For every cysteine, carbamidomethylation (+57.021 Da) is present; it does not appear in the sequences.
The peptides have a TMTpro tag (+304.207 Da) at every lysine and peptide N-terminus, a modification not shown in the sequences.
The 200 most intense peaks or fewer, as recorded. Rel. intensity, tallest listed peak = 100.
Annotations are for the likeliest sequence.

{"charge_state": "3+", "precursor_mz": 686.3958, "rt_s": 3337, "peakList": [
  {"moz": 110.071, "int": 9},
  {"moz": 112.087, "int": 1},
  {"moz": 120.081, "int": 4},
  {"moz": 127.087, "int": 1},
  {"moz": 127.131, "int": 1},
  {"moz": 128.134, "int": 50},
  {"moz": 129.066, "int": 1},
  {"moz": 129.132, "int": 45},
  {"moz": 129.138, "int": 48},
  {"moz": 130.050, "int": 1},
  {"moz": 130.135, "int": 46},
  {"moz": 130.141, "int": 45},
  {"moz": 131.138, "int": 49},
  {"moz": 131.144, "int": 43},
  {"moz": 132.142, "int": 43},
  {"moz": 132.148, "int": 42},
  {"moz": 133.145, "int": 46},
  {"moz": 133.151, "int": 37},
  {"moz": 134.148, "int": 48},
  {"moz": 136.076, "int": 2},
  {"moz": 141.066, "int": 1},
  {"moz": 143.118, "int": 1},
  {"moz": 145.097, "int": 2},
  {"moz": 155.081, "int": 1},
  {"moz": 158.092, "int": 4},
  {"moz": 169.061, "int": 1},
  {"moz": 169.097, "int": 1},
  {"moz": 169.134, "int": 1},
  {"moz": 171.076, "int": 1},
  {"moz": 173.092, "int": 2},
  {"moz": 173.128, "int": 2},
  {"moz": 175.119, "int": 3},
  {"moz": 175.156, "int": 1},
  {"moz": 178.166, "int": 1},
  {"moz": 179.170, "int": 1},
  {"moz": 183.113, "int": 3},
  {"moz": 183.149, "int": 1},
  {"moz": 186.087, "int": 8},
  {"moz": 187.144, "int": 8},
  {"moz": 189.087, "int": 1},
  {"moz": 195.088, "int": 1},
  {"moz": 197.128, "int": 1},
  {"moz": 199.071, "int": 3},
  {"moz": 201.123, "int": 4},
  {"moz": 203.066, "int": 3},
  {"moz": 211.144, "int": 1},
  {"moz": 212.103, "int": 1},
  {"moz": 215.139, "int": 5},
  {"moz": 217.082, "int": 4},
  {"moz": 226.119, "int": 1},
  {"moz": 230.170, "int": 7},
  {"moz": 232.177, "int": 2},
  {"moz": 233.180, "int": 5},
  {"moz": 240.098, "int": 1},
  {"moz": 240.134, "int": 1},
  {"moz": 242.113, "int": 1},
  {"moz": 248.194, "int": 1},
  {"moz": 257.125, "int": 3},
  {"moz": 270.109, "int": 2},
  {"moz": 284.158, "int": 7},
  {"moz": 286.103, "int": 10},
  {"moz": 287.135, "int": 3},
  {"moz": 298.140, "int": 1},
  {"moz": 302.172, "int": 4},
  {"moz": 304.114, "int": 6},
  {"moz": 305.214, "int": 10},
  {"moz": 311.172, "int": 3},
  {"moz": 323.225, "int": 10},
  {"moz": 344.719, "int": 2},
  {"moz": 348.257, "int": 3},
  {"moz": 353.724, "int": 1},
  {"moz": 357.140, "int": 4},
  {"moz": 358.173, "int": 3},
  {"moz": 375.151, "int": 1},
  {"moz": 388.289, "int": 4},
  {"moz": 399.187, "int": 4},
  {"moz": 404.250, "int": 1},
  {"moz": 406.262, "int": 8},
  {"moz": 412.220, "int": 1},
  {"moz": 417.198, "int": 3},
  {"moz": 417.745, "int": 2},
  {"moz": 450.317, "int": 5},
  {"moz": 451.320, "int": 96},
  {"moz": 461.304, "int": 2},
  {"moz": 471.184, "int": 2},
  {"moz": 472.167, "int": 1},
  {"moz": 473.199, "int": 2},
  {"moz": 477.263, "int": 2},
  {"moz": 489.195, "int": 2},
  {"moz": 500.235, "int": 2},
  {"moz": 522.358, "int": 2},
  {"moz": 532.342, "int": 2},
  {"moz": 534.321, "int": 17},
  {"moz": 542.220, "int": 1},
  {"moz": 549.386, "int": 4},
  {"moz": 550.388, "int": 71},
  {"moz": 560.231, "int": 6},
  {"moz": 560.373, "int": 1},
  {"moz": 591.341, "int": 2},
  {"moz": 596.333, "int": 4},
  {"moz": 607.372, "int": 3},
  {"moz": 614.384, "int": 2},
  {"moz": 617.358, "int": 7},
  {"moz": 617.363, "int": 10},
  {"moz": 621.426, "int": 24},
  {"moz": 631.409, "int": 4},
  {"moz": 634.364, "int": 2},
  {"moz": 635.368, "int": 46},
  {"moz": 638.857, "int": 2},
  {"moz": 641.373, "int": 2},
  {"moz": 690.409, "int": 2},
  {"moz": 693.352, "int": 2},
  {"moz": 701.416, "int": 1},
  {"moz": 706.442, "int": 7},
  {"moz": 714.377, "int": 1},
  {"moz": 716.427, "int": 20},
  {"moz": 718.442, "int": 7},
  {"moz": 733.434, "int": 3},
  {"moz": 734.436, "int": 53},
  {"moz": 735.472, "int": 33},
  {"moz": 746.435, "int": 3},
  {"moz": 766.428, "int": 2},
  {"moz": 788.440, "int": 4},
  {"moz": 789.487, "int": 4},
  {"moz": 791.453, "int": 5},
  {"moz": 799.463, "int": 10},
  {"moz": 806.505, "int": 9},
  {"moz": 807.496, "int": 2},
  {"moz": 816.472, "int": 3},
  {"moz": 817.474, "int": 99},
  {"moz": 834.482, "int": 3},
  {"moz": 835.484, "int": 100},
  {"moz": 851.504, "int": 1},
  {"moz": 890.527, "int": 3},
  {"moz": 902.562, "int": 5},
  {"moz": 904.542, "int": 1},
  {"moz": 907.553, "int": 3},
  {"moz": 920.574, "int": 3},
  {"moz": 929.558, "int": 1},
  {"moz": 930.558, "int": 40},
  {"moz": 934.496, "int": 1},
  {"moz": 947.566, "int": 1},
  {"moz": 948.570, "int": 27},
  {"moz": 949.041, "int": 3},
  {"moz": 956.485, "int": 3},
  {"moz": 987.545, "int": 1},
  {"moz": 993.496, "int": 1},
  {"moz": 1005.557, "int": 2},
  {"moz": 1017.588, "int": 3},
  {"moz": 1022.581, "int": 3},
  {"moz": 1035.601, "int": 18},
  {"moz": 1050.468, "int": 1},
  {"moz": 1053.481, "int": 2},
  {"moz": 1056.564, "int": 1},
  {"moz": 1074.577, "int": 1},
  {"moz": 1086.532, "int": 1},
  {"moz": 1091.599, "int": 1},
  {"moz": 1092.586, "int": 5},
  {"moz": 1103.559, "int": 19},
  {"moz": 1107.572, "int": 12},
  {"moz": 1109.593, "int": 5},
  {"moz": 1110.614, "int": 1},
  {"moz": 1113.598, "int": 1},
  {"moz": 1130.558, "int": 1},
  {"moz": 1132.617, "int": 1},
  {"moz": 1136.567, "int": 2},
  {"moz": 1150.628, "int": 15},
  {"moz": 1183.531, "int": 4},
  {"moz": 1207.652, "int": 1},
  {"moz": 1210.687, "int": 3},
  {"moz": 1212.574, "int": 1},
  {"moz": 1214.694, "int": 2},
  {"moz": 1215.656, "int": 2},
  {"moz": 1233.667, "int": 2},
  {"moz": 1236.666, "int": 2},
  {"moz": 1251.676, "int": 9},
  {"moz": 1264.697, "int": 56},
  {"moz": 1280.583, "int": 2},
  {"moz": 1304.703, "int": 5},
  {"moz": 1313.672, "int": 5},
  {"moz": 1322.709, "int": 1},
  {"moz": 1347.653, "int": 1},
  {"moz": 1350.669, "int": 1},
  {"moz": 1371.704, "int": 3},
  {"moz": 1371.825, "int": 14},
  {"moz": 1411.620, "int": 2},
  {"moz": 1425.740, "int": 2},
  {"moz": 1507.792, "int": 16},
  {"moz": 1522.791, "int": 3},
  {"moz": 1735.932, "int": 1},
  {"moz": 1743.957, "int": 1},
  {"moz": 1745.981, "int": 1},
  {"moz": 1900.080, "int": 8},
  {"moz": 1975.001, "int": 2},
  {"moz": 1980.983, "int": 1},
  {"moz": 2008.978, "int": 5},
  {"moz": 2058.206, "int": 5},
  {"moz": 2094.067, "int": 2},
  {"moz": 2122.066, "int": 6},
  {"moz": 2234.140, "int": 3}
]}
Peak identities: reporter (127.13); reporter (128.13); reporter (129.13); reporter (129.14); reporter (130.14); reporter (130.14); reporter (131.14); reporter (131.14); reporter (132.14); reporter (132.15); reporter (133.15); reporter (133.15); reporter (134.15); internal TA-CO (145.10); internal TA-H2O (155.08); internal AN-CO (158.09); internal TA (173.09); internal TV-CO (173.13); internal TV-H2O (183.11); internal AN (186.09); internal TI-CO (187.14); internal DT-CO (189.09); internal TI-H2O (197.13); internal DT-H2O (199.07); internal TV (201.12); internal SD (203.07); internal TI (215.14); internal DT (217.08); internal ANA (257.13); internal TVT-H2O (284.16); internal SDT-H2O (286.10); internal TAN (287.14); internal TVT (302.17); internal SDT (304.11); tag ion (305.21); internal TANA (358.17); internal SDTA (375.15); b1 (406.26); internal TISD (417.20); y1 (451.32); b2 (534.32); y2 (550.39); a3 (607.37); b3-H2O (617.36); y3 (621.43); b3 (635.37); a4 (706.44); b4-H2O (716.43); y4-NH3 (718.44); b4 (734.44); y4 (735.47); y5-NH3 (789.49); y5 (806.51); b5-H2O (817.47); b5 (835.48); y6-NH3 (890.53); y6 (907.55); a6 (920.57); b6-H2O (930.56); b6 (948.57); y7-NH3 (1005.56); b7-H2O (1017.59); y7 (1022.58); b7 (1035.60); y8-H2O (1091.60); y8-NH3 (1092.59); b8-H2O (1132.62); b8 (1150.63); b9-H2O (1233.67); b9 (1251.68); b10-H2O (1304.70); b10 (1322.71); b12 (1507.79)
Possible identities:
* TQTVTISDTANAVK: confident, 99%
Mods: only the fixed ones; Elemental formula: C76[13C]14H155N19[15N]4O30; Calculated monoisotopic mass: 2056.1661 Da; Mass error: -0.3 ppm; Cleavages seen: 13 of 13; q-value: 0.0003; Protein's organism: Rattus norvegicus; Precursor neutral mass: 2056.166 Da

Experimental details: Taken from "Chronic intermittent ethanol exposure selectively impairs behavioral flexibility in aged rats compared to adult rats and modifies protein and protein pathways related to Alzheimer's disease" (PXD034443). The sample originates from Rattus norvegicus. The sample: material: hippocampus; time: aged (70 weeks old at start); tmt mix: ethanol gavage and water gavage rats; fraction: 2. The sample was digested using trypsin. Instrument = Q Exactive HF.